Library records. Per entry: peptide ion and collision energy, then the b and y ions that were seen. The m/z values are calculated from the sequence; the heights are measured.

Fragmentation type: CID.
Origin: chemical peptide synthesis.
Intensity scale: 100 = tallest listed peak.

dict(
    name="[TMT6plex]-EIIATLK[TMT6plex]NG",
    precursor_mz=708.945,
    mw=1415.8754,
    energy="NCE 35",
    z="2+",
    peaks={614.407: (100, "b7^2+"), 671.429: (54, "b8^2+"), 832.509: (51, "y6"), 945.593: (49, "y7"), 585.381: (46, "b3"), 472.297: (45, "b2"), 359.213: (44, "b1"), 656.418: (42, "b4"), 761.472: (34, "y5"), 1058.677: (33, "y8"), 660.424: (29, "y4"), 547.340: (28, "y3"), 757.466: (17, "b5"), 473.300: (15, "y7^2+"), 330.716: (13, "y4^2+"), 870.550: (11, "b6"), 529.842: (3, "y8^2+"), 381.240: (1, "y5^2+")}
)

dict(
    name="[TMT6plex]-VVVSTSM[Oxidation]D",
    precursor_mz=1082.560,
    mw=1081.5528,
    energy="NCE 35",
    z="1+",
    peaks={527.375: (100, "b3"), 802.487: (63, "b6"), 428.307: (57, "b2"), 614.407: (53, "b4"), 715.455: (51, "b5"), 949.523: (34, "b7"), 329.239: (19, "b1"), 754.329: (11, "y7"), 655.260: (7, "y6"), 556.192: (4, "y5"), 368.112: (1, "y3")}
)

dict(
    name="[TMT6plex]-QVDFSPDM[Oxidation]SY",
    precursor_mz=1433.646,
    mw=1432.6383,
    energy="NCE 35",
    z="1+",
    peaks={1018.504: (100, "b7"), 806.425: (76, "b5"), 572.324: (66, "b3"), 719.393: (36, "b4"), 1252.572: (18, "b9"), 1165.540: (12, "b8"), 457.297: (7, "b2"), 628.228: (5, "y5"), 715.260: (2, "y6"), 903.477: (2, "b6"), 1076.424: (2, "y9")}
)

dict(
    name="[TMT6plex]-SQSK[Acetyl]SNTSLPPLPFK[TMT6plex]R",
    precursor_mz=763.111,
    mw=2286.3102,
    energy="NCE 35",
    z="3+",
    peaks={542.347: (100, "y7^2+"), 1083.688: (68, "y7"), 1204.637: (23, "b9"), 986.635: (21, "y6"), 702.398: (18, "b4"), 493.821: (17, "y6^2+"), 1057.107: (14, "b15^2+"), 502.764: (12, "b7^2+"), 789.430: (12, "b5"), 1091.553: (12, "b8"), 598.889: (9, "y8^2+"), 445.261: (6, "b2"), 776.498: (6, "y4"), 903.473: (6, "b6"), 388.753: (5, "y4^2+"), 532.293: (5, "b3"), 922.036: (5, "y14^2+"), 602.822: (4, "b9^2+"), 986.065: (4, "y15^2+"), 1004.521: (4, "b7"), 317.202: (3, "b1"), 395.219: (3, "b5^2+"), 642.406: (3, "y9^2+"), 679.445: (3, "y3"), 692.929: (3, "y10^2+"), 793.467: (3, "y12^2+"), 1283.804: (3, "y9"), 266.692: (2, "y2^2+"), 452.240: (2, "b6^2+"), 546.280: (2, "b8^2+"), 889.582: (2, "y5"), 1196.772: (2, "y8"), 1384.851: (2, "y10"), 804.943: (1, "b13^2+"), 878.520: (1, "y13^2+")}
)

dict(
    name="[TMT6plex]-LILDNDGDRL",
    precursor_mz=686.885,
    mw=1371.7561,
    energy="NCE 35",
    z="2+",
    peaks={621.338: (100, "b9^2+"), 460.251: (90, "y4"), 913.519: (85, "b6"), 575.278: (44, "y5"), 798.492: (36, "b5"), 343.254: (34, "b1"), 456.338: (32, "b2"), 1085.568: (31, "b8"), 288.203: (27, "y2"), 569.422: (27, "b3"), 917.432: (20, "y8"), 1030.516: (20, "y9"), 804.348: (10, "y7"), 515.762: (5, "y9^2+"), 345.164: (3, "y6^2+"), 459.220: (3, "y8^2+"), 970.541: (3, "b7"), 689.321: (2, "y6")}
)

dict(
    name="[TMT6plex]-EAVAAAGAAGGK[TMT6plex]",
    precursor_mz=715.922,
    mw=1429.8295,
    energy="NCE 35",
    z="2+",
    peaks={902.526: (100, "y9"), 689.414: (96, "y6"), 529.318: (83, "b3"), 671.393: (79, "b5"), 600.355: (73, "b4"), 760.451: (73, "y7"), 831.489: (63, "y8"), 430.250: (57, "b2"), 490.319: (53, "y3"), 742.430: (53, "b6"), 561.356: (45, "y4"), 870.488: (39, "b8"), 359.213: (34, "b1"), 1072.631: (33, "y11"), 1001.594: (32, "y10"), 799.451: (31, "b7"), 941.525: (29, "b9"), 632.393: (24, "y5"), 376.276: (18, "y1"), 501.301: (16, "y10^2+"), 433.297: (14, "y2"), 998.547: (8, "b10"), 1055.568: (6, "b11"), 345.211: (2, "y6^2+"), 416.248: (2, "y8^2+"), 536.819: (1, "y11^2+")}
)

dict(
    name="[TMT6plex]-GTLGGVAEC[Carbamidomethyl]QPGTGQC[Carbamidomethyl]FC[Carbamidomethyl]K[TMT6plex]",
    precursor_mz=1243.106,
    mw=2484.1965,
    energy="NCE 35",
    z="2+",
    peaks={1283.607: (100, "y9"), 1202.604: (60, "b10"), 914.514: (25, "b8"), 714.435: (22, "b6"), 1028.485: (21, "y6"), 1571.697: (20, "y11"), 1074.545: (18, "b9"), 615.366: (16, "b5"), 785.472: (16, "b7"), 1771.776: (15, "y13"), 843.405: (12, "y4"), 1186.555: (11, "y8"), 1700.739: (10, "y12"), 558.345: (8, "b4"), 1129.533: (8, "y7"), 501.323: (7, "b3"), 683.375: (7, "y3"), 1457.726: (7, "b13"), 1984.888: (7, "y16"), 536.306: (5, "y2"), 786.352: (5, "y11^2+"), 1356.678: (5, "b12"), 1411.666: (5, "y10"), 1642.806: (5, "b15"), 886.392: (4, "y13^2+"), 971.464: (4, "y5"), 388.239: (3, "b2"), 1927.866: (3, "y15"), 376.276: (2, "y1"), 1514.747: (2, "b14"), 1802.836: (2, "b16"), 1870.845: (2, "y14"), 1949.905: (2, "b17"), 1299.656: (1, "b11")}
)